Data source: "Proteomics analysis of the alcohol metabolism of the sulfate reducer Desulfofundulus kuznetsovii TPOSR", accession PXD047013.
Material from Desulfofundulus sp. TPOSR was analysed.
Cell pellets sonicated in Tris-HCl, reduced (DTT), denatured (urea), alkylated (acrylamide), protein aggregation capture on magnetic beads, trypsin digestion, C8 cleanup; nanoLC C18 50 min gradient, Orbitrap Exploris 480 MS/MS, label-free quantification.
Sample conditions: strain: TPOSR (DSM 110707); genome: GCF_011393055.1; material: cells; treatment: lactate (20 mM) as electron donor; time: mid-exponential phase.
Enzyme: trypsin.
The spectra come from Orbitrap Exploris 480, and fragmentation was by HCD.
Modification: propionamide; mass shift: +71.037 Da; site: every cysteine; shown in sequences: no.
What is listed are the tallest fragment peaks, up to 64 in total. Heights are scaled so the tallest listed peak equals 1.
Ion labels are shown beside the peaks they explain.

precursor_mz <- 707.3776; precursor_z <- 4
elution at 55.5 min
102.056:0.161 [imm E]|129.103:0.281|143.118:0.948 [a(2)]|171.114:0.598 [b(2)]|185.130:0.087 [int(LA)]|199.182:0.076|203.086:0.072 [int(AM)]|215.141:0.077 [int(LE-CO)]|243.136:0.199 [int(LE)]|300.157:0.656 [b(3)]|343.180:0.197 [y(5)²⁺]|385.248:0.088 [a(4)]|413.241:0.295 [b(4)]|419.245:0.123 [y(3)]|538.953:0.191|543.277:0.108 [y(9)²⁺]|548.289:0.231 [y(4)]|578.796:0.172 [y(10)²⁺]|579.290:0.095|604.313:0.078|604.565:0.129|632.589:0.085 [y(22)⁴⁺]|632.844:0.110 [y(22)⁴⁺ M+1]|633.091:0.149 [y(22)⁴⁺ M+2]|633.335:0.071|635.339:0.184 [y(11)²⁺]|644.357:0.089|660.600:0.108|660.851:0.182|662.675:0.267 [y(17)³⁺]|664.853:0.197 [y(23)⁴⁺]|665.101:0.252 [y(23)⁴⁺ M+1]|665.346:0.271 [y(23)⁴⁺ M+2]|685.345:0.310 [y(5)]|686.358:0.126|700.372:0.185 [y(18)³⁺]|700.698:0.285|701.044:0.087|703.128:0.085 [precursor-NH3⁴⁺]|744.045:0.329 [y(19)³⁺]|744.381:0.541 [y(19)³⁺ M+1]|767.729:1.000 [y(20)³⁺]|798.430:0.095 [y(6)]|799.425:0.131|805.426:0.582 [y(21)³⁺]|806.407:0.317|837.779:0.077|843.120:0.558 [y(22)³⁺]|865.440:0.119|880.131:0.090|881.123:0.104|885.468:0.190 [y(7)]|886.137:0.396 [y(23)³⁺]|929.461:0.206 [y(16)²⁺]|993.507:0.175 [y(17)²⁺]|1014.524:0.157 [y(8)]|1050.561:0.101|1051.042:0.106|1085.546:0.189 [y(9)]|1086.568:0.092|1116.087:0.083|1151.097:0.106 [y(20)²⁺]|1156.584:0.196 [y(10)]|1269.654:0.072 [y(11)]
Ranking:
* GLELLAMLKEDSEKLAAESLHELMR (99%)
PTMs: none | Chemical formula: C122H208N32O40S2 | Theoretical neutral mass: 2825.4667 Da | Error: +5.2 ppm | Bonds covered: 17 of 24 | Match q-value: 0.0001 | Order not fixed by the main ion series: G1-L2, E10-K14, L23-R25